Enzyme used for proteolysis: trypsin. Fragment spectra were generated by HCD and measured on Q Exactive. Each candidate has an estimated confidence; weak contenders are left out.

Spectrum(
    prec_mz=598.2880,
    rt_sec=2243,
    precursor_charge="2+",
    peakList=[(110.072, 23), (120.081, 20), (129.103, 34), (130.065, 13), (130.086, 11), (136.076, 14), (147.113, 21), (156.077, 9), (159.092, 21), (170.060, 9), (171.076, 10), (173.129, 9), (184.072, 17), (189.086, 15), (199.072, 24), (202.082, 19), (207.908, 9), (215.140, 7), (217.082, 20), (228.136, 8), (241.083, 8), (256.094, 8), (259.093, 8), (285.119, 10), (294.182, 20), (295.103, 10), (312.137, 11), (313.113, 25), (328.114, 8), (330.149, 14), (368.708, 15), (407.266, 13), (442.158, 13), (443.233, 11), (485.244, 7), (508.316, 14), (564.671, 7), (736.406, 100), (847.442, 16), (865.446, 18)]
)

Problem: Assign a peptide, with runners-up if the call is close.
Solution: GGSEEPMTLFK (99%)

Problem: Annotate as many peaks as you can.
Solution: 120.081 is Imm-F; 129.103 is y1-H2O; 130.086 is y1-NH3; 147.113 is y1; 184.072 is b3-H2O; 189.086 is internal SE-CO; 199.072 is internal SE-H2O; 202.082 is b3; 215.140 is internal TL; 217.082 is internal SE; 241.083 is internal EE-H2O; 259.093 is internal EE; 294.182 is y2; 312.137 is internal PMT-H2O; 313.113 is b4-H2O; 330.149 is internal PMT; 368.708 is y6²⁺; 407.266 is y3; 442.158 is b5-H2O; 443.233 is internal PMTL; 508.316 is y4; 736.406 is y6; 847.442 is y7-H2O; 865.446 is y7

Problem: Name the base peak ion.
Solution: At m/z 736.406: y6, corresponding to the last 6 residues (PMTLFK), charge 1+.

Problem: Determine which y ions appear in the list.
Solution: y1, y2, y3, y4, y6 and y7.